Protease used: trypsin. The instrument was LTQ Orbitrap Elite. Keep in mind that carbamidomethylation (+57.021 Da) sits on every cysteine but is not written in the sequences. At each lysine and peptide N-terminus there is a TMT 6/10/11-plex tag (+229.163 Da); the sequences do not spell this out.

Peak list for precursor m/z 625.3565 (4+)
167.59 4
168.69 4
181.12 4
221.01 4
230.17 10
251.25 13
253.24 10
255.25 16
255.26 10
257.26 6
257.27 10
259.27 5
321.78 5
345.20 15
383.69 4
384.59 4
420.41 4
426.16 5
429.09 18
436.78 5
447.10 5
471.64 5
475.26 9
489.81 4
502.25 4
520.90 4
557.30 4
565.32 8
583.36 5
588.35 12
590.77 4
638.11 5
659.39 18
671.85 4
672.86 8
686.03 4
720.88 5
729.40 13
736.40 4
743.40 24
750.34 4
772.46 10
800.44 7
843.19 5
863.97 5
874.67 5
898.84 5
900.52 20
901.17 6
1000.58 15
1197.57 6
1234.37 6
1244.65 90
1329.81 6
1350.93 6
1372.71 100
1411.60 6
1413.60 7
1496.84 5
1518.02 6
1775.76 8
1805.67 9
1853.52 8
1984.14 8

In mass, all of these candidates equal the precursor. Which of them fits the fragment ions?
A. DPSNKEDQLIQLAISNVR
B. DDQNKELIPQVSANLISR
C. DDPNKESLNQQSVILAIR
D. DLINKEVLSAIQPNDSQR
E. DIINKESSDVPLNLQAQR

A
b and y ions that find a matching peak: 12 for A, 1 for B, 3 for C, 1 for D and 2 for E.

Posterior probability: 0.99
Assigned peaks: 230.17 (tag ion); 345.20 (b(1)); 475.26 (y(4)); 565.32 (b(6)++); 588.35 (y(5)); 659.39 (y(6)); 743.40 (b(9)++); 772.46 (y(7)); 863.97 (b(11)++); 900.52 (y(8)); 1000.58 (b(5)); 1244.65 (b(7)); 1372.71 (b(8))